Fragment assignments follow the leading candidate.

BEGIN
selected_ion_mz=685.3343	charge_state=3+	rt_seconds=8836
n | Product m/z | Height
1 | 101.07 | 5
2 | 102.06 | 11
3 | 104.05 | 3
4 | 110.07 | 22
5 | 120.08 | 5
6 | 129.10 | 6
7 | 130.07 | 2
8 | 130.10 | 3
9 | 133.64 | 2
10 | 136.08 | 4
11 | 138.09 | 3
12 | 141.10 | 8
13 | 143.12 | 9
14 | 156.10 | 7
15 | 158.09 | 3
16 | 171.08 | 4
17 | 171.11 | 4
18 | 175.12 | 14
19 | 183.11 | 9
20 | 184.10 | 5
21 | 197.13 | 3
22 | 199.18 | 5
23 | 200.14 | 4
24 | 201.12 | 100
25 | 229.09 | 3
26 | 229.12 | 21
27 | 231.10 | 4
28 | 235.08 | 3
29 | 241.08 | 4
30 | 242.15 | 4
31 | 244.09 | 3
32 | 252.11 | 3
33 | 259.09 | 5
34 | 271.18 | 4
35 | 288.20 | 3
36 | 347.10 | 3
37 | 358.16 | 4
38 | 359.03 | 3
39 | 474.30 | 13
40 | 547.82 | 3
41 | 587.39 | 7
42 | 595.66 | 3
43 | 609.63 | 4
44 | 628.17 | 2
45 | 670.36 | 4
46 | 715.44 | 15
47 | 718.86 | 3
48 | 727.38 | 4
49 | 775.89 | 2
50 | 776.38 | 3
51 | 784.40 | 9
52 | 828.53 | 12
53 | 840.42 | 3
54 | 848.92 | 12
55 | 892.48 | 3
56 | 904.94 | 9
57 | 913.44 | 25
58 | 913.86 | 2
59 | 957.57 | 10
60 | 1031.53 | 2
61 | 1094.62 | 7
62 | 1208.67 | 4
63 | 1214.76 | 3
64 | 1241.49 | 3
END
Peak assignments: 101.07 [Imm-Q], 102.06 [Imm-E], 104.05 [Imm-M], 110.07 [Imm-H], 158.09 [y1-NH3], 175.12 [y1], 201.12 [a2], 229.09 [int(NN)], 229.12 [b2], 231.10 [int(EE-CO)], 241.08 [int(EE-H2O)], 242.15 [int(LQ)], 244.09 [int(EN)], 252.11 [int(NH)], 259.09 [int(EE)], 271.18 [y2-NH3], 288.20 [y2], 358.16 [b3], 474.30 [y4], 547.82 [y9^2+], 587.39 [y5], 670.36 [y11^2+], 715.44 [y6], 718.86 [y12-NH3^2+], 727.38 [y12^2+], 775.89 [y13-NH3^2+], 776.38 [y13-NH3^2+ isotope], 784.40 [y13^2+], 828.53 [y7], 840.42 [y14-NH3^2+], 848.92 [y14^2+], 913.44 [y15^2+], 957.57 [y8], 1094.62 [y9], 1208.67 [y10]
Sequence: DLEENNMNHELQISVLR 99%
Mods: none | Precursor error: -4.3 ppm | Matched intensity: 74% | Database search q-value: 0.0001 | Species: Brugia malayi

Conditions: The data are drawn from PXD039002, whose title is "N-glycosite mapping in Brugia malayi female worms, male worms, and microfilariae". Sample: Brugia malayi. Sample details: material: whole worms; time: adult male; treatment: PNGase F deglycosylation in 18O water; extract: total tryptic peptides (no enrichment). Proteolytic enzyme: trypsin. These spectra were measured on Q Exactive.